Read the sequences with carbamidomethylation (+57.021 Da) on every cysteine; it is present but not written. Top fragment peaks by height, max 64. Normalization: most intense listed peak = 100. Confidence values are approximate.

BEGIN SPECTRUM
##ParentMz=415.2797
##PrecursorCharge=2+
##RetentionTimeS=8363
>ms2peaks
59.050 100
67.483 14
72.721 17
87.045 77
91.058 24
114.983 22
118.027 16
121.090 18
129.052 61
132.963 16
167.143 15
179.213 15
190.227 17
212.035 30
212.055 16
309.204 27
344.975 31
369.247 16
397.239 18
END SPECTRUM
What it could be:
1. VGIVSKVK (0.60)
Observed mass: 828.545 Da
Marked peaks: 369.247 [b4]

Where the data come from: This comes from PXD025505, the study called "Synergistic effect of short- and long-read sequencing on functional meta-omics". Proteolysis: trypsin. Spectrometer: Q Exactive HF.